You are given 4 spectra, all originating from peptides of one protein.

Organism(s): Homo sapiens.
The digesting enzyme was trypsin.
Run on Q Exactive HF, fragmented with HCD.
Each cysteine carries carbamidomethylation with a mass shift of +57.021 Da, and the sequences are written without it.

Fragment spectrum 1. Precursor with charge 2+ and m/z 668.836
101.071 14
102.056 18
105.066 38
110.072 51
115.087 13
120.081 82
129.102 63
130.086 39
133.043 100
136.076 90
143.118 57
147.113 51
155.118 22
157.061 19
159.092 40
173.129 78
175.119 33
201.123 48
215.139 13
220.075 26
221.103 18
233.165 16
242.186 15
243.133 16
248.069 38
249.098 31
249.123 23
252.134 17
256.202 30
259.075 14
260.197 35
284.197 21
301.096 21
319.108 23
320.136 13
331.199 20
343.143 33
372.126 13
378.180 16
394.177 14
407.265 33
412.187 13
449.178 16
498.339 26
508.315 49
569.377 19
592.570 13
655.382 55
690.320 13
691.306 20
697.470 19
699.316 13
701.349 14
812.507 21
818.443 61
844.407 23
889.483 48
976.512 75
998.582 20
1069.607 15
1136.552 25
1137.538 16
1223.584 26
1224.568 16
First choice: LSCSAYFTFLK
Conf.: 99%
Peak identities: 133.043 = imm C(cam), 136.076 = imm Y, 120.081 = imm F, 173.129 = a2, 976.512 = y8, 129.102 = y1-H2O, 818.443 = y6, 655.382 = y5, 147.113 = y1, 508.315 = y4, 889.483 = y7, 201.123 = b2, 130.086 = y1-NH3, 248.069 = internal SC, 260.197 = y2, 407.265 = y3, 343.143 = b3-H2O, 1223.584 = y10, 220.075 = internal SC-CO, 1136.552 = y9, 249.123 = internal FT, 319.108 = internal CSA, 301.096 = internal CSA-H2O, 242.186 = y2-H2O, 394.177 = internal YFT-H2O, 412.187 = internal YFT

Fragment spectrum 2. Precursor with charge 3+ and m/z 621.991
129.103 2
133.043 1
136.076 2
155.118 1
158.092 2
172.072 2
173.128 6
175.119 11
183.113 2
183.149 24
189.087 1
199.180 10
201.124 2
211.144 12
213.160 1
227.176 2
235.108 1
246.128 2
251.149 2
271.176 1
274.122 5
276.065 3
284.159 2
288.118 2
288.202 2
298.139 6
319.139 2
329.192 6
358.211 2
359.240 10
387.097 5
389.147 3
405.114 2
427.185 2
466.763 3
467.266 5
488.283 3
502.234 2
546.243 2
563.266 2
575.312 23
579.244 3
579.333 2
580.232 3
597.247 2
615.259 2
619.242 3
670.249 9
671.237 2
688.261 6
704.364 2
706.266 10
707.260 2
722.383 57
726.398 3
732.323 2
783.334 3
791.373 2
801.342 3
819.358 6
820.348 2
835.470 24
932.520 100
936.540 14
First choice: LSTEDCLIPLFSEALR
Conf.: 99%
Peak identities: 932.520 = y8, 722.383 = y6, 835.470 = y7, 183.149 = internal IP-CO, 575.312 = y5, 211.144 = internal IP, 175.119 = y1, 359.240 = y3, 199.180 = internal LI-CO, 706.266 = b6, 173.128 = a2, 819.358 = b7, 688.261 = b6-H2O, 274.122 = internal CL, 389.147 = internal DCL, 466.763 = y8^2, 488.283 = y4, 801.342 = b7-H2O, 276.065 = internal DC, 546.243 = b5, 246.128 = internal CL-CO, 704.364 = y6-H2O, 183.113 = b2-H2O, 227.176 = internal LI, 158.092 = y1-NH3, 358.211 = internal PLF, 284.159 = b3-H2O, 201.124 = b2, 288.118 = internal SEA, 502.234 = internal DCLI, 288.202 = y2, 189.087 = internal ST, 235.108 = internal FS, 271.176 = y2-NH3, 133.043 = imm C(cam)

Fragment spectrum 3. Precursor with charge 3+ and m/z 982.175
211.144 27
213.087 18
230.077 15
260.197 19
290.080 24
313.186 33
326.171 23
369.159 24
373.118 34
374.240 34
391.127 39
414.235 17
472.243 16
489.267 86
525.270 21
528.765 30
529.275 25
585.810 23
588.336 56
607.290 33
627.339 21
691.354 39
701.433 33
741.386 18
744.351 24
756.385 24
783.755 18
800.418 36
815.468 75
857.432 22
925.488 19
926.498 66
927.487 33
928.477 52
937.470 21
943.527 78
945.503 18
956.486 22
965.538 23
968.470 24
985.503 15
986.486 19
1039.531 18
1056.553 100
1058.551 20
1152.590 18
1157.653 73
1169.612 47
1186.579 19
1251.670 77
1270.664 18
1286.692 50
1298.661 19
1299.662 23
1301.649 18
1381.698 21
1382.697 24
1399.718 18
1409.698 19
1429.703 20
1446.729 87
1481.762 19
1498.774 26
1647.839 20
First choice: AIQTEKEQQIETVCETIQNLVDNIK
Conf.: 99%
Peak identities: 1446.729 = y12, 489.267 = y4, 943.527 = y8, 815.468 = y7, 1157.653 = y10, 926.498 = y8-NH3, 588.336 = y5, 928.477 = b8, 1286.692 = y11, 1169.612 = b10, 391.127 = internal CET, 691.354 = b12-H2O^2, 800.418 = b7, 374.240 = y3, 373.118 = internal CET-H2O, 313.186 = b3, 528.765 = b9^2, 1498.774 = b13, 290.080 = internal CE, 1382.697 = b12-NH3, 1299.662 = b11 M+1, 525.270 = b5-H2O, 1381.698 = b12-H2O, 1429.703 = y12-NH3, 1298.661 = b11, 260.197 = y2, 1481.762 = b13-NH3, 1399.718 = b12, 1270.664 = a11, 741.386 = b13-NH3^2, 1152.590 = b10-NH3, 414.235 = b4, 472.243 = y4-NH3, 230.077 = internal DN

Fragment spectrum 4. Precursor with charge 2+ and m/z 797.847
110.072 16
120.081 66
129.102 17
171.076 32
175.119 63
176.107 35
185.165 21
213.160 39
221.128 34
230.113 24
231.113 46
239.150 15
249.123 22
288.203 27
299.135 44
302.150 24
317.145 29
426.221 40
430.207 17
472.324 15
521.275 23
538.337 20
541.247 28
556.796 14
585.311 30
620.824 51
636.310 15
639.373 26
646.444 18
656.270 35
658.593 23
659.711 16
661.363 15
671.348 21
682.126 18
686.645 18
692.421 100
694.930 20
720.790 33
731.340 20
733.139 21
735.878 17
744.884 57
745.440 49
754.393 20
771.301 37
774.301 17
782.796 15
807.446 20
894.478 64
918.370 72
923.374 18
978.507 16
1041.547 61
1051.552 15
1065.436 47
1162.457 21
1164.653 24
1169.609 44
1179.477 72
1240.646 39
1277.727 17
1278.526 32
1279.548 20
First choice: STQVNFFDDDNHR
Conf.: 99%
Peak identities: 918.370 = y7, 1179.477 = y9, 120.081 = imm F, 175.119 = y1, 1065.436 = y8, 299.135 = b3-H2O, 426.221 = y3, 771.301 = y6, 656.270 = y5, 171.076 = b2-H2O, 317.145 = b3, 541.247 = y4, 1162.457 = y9-NH3, 110.072 = imm H

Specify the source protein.
Serine/threonine-protein kinase SMG1 (SMG1, Q96Q15).